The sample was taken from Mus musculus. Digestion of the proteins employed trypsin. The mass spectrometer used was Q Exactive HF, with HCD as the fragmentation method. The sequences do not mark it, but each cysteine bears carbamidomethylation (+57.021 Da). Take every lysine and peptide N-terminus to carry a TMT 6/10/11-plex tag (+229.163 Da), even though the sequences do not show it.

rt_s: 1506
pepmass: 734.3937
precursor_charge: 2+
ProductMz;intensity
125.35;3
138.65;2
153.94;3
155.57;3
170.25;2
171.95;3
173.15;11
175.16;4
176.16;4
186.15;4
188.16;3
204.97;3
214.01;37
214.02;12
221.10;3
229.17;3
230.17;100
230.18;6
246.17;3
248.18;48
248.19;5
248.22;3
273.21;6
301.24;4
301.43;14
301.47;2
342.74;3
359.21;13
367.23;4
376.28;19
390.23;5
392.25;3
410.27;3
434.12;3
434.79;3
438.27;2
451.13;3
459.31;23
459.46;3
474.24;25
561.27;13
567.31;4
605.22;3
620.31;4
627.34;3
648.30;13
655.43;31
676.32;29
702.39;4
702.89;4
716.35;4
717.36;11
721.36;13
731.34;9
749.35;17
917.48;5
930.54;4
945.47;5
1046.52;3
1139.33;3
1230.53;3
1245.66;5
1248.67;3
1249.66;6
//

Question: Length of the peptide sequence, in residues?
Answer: Number of residues: 9.

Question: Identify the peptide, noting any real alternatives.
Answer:
- EDSSTPVM[+15.9949]K (0.99)

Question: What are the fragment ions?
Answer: 230.17 is intact tag; 655.43 is y4-CH4SO; 474.24 is b2; 459.31 is y2-CH4SO; 376.28 is y1; 749.35 is b5; 648.30 is b4; 359.21 is b1; 561.27 is b3; 721.36 is a5; 731.34 is b5-H2O; 917.48 is a7; 945.47 is b7; 702.89 is p-CH4SO++ isotope; 702.39 is p-CH4SO++; 930.54 is y7-CH4SO; 620.31 is a4